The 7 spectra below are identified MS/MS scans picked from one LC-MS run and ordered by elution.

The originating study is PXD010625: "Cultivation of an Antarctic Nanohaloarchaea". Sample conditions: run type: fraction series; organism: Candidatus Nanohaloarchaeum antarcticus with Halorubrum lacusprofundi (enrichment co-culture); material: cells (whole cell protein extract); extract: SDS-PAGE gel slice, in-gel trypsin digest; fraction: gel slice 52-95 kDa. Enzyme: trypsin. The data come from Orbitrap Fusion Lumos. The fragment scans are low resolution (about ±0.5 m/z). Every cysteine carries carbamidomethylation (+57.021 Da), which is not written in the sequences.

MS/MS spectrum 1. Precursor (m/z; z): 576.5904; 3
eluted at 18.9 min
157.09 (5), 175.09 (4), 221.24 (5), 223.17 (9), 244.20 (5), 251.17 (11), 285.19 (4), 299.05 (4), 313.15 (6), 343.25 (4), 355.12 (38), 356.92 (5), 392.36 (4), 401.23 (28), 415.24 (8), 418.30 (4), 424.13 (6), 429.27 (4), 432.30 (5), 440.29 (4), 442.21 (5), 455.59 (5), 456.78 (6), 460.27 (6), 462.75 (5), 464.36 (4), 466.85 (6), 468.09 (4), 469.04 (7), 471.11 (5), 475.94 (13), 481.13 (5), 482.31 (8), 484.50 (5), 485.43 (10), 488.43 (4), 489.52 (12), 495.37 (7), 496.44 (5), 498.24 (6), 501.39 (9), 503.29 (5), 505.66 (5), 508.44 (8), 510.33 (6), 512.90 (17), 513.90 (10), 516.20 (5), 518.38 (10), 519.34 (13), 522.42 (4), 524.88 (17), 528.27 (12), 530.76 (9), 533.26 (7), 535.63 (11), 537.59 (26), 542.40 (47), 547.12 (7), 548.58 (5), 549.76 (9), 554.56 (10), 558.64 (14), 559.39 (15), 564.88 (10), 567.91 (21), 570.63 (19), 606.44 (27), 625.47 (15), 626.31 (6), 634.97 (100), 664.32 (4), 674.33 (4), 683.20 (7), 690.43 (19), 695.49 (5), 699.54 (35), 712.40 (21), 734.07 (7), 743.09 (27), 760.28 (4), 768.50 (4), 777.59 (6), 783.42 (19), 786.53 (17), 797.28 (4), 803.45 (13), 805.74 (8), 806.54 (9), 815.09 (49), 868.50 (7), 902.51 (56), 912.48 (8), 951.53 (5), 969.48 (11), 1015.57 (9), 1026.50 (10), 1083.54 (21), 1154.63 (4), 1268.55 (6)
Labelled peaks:
- 175.09: y1
- 244.20: b3
- 401.23: y3
- 442.21: b5-H2O
- 456.78: y8²⁺
- 460.27: b5
- 485.43: y9²⁺
- 524.88: y17³⁺
- 542.40: y11²⁺
- 570.63: prec-H2O³⁺
- 606.44: y13²⁺
- 625.47: y5
- 626.31: y5 13C
- 634.97: y14²⁺
- 664.32: b16²⁺
- 690.43: y15-H2O²⁺
- 699.54: y15²⁺
- 712.40: y6
- 743.09: y16²⁺
- 783.42: y7
- 786.53: y17²⁺
- 815.09: y18²⁺
- 912.48: y8
- 969.48: y9
- 1026.50: y10
- 1083.54: y11
- 1154.63: y12
- 1268.55: y14
Candidate peptides:
1. VGSSEGGAGGGEASSHPER (0.99)
Mods: none
Molecular formula: C67H106N24O30
Explained intensity: 47%
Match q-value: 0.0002
Observed mass: 1726.749 Da

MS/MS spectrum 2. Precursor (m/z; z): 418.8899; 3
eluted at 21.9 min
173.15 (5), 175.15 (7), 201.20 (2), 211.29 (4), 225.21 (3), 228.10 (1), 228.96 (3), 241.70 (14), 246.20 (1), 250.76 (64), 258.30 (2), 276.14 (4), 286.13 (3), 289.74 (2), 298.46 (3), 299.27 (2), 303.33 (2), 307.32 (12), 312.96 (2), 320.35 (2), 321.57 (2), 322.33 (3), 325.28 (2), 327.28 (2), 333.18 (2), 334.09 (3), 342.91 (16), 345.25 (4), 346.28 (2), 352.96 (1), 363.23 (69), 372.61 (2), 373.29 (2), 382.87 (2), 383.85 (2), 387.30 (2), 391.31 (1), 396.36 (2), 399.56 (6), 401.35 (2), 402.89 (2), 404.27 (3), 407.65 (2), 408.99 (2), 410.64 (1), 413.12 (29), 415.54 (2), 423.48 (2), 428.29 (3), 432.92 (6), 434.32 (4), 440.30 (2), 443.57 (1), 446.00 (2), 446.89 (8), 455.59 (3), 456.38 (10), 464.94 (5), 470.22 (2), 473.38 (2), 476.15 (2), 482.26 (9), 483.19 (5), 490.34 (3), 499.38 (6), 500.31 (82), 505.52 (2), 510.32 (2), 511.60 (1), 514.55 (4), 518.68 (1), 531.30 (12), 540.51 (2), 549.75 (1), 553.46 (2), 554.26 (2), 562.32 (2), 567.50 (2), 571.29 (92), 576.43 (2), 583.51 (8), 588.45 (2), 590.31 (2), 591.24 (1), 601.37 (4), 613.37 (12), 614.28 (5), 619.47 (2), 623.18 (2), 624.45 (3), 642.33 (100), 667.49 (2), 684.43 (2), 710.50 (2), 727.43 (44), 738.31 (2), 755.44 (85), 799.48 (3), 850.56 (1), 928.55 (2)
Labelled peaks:
- 175.15: y1
- 250.76: y4²⁺
- 276.14: y2
- 286.13: b5²⁺
- 307.32: y5²⁺
- 327.28: b3
- 342.91: y6²⁺
- 345.25: y3-H2O
- 363.23: y3
- 413.12: prec-H2O³⁺
- 446.89: b8²⁺
- 456.38: b4
- 464.94: y8²⁺
- 482.26: y4-H2O
- 490.34: b9²⁺
- 500.31: y4
- 571.29: b5
- 613.37: y5
- 614.28: y5 13C
- 642.33: b6
- 684.43: y6
- 755.44: b7
- 799.48: y7
Candidate peptides:
1. ARVEDALHSTR (0.99)
Mods: none
Molecular formula: C51H87N19O18
Explained intensity: 71%
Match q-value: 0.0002
Observed mass: 1253.648 Da

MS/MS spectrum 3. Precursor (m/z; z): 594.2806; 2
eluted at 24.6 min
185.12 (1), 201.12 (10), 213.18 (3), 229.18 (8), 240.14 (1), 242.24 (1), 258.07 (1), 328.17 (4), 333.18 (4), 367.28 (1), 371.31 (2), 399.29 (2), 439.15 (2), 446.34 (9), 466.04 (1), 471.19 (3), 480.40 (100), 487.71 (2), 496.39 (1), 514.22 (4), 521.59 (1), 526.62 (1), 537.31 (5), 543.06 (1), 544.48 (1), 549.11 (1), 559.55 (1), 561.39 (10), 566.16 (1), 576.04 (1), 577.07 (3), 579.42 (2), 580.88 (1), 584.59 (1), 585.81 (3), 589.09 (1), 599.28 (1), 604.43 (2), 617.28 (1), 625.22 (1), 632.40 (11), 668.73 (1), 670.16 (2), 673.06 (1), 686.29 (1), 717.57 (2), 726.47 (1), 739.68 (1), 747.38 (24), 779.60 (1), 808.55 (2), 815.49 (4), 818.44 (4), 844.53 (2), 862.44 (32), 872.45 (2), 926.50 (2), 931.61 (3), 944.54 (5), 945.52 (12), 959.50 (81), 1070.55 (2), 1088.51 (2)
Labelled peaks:
- 201.12: a2
- 229.18: b2
- 333.18: y3
- 446.34: y4
- 480.40: y9²⁺
- 561.39: y5
- 632.40: y6
- 747.38: y7
- 862.44: y8
- 959.50: y9
- 1070.55: y10-H2O
Candidate peptides:
1. VEPDDADLSAR (0.98)
Mods: none
Molecular formula: C48H78N14O21
Explained intensity: 72%
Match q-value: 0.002
Observed mass: 1186.547 Da

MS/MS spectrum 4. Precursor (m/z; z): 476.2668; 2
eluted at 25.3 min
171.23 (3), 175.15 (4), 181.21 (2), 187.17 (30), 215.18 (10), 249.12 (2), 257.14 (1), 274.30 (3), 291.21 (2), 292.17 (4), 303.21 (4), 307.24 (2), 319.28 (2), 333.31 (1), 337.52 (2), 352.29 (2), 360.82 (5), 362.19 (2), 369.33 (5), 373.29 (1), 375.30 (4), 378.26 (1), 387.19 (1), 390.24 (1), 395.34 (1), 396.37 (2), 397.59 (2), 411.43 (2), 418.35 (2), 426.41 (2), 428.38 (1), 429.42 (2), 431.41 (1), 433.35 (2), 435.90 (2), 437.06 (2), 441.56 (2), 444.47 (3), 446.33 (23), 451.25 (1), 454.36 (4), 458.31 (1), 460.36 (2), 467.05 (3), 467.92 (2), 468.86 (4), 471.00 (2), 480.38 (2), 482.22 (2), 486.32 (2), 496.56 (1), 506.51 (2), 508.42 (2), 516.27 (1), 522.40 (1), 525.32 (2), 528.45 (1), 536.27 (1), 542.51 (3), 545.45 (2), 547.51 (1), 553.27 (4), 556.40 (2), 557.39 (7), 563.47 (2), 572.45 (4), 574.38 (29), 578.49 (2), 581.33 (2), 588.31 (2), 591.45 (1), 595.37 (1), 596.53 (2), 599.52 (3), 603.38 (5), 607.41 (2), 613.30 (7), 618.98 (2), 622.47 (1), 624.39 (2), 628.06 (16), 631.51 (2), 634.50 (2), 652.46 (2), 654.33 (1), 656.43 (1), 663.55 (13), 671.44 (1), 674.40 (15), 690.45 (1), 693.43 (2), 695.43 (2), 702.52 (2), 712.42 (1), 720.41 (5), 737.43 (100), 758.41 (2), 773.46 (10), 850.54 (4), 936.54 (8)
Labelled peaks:
- 175.15: y1
- 187.17: a2
- 215.18: b2
- 274.30: y2
- 369.33: y6²⁺
- 375.30: y3
- 446.33: y4
- 556.40: y5-H2O
- 557.39: y5-NH3
- 574.38: y5
- 720.41: y6-NH3
- 737.43: y6
- 850.54: y7
Candidate peptides:
1. TLYQATVR (0.98)
Mods: none
Molecular formula: C42H70N12O13
Explained intensity: 50%
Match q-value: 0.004
Observed mass: 950.519 Da

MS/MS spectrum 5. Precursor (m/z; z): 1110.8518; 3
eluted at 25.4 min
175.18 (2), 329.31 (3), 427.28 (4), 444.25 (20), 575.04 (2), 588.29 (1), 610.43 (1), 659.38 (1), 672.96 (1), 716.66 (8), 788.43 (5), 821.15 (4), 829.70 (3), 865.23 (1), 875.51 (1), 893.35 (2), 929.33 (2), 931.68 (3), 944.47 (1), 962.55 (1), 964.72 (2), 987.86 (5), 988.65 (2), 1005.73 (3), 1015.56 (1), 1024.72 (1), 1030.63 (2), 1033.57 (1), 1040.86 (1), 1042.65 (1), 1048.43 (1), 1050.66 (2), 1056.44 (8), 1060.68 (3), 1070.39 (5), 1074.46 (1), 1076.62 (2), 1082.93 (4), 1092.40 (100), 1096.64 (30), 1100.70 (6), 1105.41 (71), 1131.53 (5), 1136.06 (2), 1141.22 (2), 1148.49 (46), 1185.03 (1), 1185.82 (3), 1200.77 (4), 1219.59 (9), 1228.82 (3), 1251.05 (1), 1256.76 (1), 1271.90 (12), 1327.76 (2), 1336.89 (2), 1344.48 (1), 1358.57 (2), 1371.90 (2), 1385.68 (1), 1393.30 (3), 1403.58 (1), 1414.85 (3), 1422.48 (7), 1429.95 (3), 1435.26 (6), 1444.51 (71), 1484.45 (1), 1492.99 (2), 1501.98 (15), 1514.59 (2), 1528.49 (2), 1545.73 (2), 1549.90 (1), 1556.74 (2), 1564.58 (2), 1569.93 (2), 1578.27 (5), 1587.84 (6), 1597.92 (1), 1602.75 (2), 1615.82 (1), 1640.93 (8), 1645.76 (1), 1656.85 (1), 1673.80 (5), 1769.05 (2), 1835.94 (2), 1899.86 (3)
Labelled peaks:
- 444.25: b4 or y4
- 716.66: y14²⁺
- 788.43: b8
- 829.70: y16²⁺
- 931.68: y9
- 1056.44: y22²⁺
- 1060.68: y10
- 1092.40: y23²⁺
- 1131.53: b12-NH3
- 1136.06: b25²⁺
- 1148.49: b12
- 1200.77: b26²⁺
- 1219.59: b13
- 1228.82: y26²⁺
- 1271.90: y27²⁺
- 1414.85: y14-NH3
- 1444.51: y31²⁺ or b31²⁺
- 1501.98: y32²⁺
- 1528.49: b33²⁺
- 1545.73: b17
- 1587.84: y34²⁺
- 1602.75: b18
- 1640.93: y16-NH3
- 1673.80: b19
- 1899.86: b21
Candidate peptides:
1. RGDDGSAESSADAPSAAGAPESAGRETTLATPATR (0.99)
Mods: none
Molecular formula: C132H216N44O57
Explained intensity: 60%
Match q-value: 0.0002
Observed mass: 3329.534 Da

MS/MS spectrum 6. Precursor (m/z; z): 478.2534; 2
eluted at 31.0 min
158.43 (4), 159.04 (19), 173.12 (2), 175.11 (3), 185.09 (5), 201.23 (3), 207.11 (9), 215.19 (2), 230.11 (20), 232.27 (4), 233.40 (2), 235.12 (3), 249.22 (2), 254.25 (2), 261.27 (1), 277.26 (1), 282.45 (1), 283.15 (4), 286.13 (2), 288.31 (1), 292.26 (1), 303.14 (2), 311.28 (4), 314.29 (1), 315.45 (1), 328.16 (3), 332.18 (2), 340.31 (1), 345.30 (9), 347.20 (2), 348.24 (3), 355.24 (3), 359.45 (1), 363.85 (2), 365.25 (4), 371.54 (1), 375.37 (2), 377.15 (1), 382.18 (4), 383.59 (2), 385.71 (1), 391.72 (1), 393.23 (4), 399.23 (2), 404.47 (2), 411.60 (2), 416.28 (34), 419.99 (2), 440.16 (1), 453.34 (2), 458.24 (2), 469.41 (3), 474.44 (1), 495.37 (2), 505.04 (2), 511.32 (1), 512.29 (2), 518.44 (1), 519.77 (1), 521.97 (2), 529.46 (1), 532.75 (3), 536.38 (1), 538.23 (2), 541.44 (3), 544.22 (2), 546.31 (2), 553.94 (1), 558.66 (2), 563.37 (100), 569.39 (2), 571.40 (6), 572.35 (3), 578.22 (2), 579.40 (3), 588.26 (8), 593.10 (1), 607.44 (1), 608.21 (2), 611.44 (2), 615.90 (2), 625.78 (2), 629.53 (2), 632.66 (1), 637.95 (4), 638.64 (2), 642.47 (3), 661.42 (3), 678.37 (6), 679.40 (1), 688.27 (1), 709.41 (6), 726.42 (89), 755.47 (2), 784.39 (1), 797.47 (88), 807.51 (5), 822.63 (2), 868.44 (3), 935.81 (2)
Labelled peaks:
- 159.04: b2
- 175.11: y1
- 215.19: y2-NH3
- 230.11: b3
- 232.27: y2
- 345.30: y3
- 365.25: a4
- 393.23: b4
- 416.28: y4
- 512.29: a5
- 546.31: y5-NH3
- 563.37: y5
- 709.41: y6-NH3
- 726.42: y6
- 797.47: y7
- 868.44: y8
Candidate peptides:
1. SAAYFALGR (0.99)
Mods: none
Molecular formula: C44H66N12O12
Explained intensity: 67%
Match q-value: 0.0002
Observed mass: 954.492 Da

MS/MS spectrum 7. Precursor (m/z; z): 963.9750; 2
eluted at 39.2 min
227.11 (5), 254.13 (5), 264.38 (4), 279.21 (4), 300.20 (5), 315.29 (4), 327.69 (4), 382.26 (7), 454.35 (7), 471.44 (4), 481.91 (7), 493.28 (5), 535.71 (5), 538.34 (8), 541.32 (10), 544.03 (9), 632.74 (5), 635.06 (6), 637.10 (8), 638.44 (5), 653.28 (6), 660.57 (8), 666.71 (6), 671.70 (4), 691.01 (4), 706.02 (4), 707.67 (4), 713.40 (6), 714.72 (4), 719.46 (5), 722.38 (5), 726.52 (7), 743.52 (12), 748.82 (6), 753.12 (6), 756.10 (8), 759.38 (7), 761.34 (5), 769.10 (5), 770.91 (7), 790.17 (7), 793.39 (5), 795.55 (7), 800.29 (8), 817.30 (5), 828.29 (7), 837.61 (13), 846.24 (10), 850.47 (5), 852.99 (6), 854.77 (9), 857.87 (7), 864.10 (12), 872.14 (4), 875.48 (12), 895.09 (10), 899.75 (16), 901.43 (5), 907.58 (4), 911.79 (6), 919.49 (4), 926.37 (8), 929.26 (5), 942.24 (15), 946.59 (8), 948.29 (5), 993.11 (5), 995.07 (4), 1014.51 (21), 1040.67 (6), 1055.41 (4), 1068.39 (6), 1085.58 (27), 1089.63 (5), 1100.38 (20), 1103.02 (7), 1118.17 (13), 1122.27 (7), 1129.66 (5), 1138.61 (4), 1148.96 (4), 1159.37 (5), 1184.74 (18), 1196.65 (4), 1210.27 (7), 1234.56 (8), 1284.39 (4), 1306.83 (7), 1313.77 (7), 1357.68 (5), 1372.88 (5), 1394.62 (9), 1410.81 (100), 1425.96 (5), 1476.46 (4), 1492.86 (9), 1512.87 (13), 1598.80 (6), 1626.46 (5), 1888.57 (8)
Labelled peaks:
- 254.13: b3-H2O
- 538.34: y4
- 653.28: y5
- 706.02: y12²⁺
- 743.52: b8
- 864.10: y16²⁺
- 899.75: y7
- 1014.51: y8
- 1085.58: y9
- 1184.74: y10
- 1313.77: y11
- 1410.81: y12
- 1598.80: y14
Candidate peptides:
1. VTAGSTPEVADFVDSLYR (0.99)
Mods: none
Molecular formula: C85H131N21O30
Explained intensity: 30%
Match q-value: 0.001
Observed mass: 1925.935 Da